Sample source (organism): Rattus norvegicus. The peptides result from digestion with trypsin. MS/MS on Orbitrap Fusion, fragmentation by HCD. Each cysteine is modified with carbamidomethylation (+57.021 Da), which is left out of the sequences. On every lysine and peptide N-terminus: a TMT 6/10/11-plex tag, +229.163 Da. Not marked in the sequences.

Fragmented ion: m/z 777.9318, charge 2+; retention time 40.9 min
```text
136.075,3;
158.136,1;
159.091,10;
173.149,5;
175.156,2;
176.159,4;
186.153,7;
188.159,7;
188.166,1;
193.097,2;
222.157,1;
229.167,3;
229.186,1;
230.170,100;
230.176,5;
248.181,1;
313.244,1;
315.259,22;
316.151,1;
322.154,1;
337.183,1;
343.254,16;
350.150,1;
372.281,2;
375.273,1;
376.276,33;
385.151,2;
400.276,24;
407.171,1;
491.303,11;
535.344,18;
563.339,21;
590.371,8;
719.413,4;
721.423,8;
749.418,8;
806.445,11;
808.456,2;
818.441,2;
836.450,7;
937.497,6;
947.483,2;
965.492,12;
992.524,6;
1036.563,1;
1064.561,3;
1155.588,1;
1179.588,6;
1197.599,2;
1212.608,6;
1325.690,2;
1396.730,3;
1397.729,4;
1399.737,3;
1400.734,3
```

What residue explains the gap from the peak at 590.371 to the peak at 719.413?
The distance between the peaks is 129.042, which fits the residue mass of glutamate (E), 129.043.

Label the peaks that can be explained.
{"y1 +K": 376.28, "y2 +D": 491.30, "y3 +V": 590.37, "y4 +E": 719.41, "y5 +S": 806.45, "y6 +W": 992.52, "y7 +Y": 1155.59, "y8 +G": 1212.61, "b1 +I": 343.25, "b2 +G": 400.28, "b3 +Y": 563.34, "b4 +W": 749.42, "b5 +S": 836.45, "b6 +E": 965.49, "b7 +V": 1064.56, "b8 +D": 1179.59, "b5-18": 818.44, "b6-18": 947.48, "a1": 315.26, "a2": 372.28, "a3": 535.34, "a4": 721.42, "a5": 808.46, "a6": 937.50, "a7": 1036.56, "internal-SEV": 316.15, "internal-YW-28": 322.15, "internal-YW": 350.15, "internal-GYW": 407.17, "Y immonium": 136.08, "W immonium": 159.09, "cleaved tag": 230.17}

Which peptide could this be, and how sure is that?
IGYWSEVDK 99%

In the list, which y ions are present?
y1, y2, y3, y4, y5, y6, y7 and y8.

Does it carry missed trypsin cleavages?
Count: 0.